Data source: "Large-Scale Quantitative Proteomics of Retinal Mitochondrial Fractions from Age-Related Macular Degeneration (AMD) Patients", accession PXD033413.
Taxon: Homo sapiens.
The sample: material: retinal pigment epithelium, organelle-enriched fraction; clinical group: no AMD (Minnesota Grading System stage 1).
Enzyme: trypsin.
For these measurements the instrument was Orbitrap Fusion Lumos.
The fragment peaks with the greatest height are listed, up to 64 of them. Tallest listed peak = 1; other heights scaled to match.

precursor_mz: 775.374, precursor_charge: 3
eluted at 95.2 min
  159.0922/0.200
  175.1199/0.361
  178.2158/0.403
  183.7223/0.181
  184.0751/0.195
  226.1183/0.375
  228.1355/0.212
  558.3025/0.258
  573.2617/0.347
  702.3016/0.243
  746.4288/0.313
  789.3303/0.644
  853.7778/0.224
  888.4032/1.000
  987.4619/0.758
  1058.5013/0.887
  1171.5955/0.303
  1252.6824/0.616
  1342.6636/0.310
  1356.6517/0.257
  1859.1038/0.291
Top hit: GAEGPAALWEGNLAVVSEHC[Carbamidomethyl]TR
Estimated probability: 0.90
Elemental formula: C99H154N30O33S
Theoretical neutral mass: 2323.1015 Da
Explained intensity: 67%
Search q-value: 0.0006
Protein: Retinal guanylyl cyclase 1 (GUCY2D, Q02846)
Protein's organism: Homo sapiens
Precursor neutral mass: 2323.100 Da
Order not shown by the fragments: G1-E10, G11-N12, H19-T21
Peak assignments: 159.0922 -> W immonium; 175.1199 -> y1; 226.1183 -> internal GPA; 228.1355 -> internal NL; 573.2617 -> y4; 702.3016 -> y5; 789.3303 -> y6; 888.4032 -> y7; 987.4619 -> y8; 1058.5013 -> y9; 1171.5955 -> y10; 1342.6636 -> y12